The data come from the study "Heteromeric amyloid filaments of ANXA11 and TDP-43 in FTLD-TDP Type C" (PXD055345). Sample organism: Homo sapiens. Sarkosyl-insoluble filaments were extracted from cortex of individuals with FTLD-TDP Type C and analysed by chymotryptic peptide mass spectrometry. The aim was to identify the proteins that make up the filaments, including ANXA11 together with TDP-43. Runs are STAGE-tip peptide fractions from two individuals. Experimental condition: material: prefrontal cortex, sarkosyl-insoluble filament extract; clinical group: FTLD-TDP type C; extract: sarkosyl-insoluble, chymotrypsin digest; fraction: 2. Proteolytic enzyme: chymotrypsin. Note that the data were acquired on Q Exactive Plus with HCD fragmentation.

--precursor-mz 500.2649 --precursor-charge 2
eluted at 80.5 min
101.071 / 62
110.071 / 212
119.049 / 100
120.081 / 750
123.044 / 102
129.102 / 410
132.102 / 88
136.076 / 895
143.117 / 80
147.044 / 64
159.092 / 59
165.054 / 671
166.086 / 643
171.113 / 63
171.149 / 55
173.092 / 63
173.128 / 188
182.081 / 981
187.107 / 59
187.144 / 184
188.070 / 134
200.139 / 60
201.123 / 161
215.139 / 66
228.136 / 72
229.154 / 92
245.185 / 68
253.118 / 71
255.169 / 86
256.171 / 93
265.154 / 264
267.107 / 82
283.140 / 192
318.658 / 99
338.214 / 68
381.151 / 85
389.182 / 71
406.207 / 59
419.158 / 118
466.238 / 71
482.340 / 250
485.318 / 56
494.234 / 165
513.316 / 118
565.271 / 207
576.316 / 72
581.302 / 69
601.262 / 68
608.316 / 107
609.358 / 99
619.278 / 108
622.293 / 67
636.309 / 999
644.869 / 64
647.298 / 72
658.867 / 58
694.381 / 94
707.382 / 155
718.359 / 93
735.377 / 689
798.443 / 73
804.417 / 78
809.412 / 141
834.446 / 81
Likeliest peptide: HENIAAVVF (prob. 99%)
Chemical formula: C46H70N12O13; Calculated monoisotopic mass: 998.5185 Da; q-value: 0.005; Taxon: Homo sapiens; Observed mass: 998.515 Da; Order not fixed by the main ion series: H1-E2
Annotation:
636.31	b6
120.08	imm. F
735.38	b7
166.09	y1
265.15	y2
110.07	imm. H
565.27	b5
283.14	b5²⁺
494.23	b4
707.38	a7
619.28	b6-NH3
608.32	a6
318.66	b6²⁺
381.15	b3
267.11	b2
834.45	b8
466.24	a4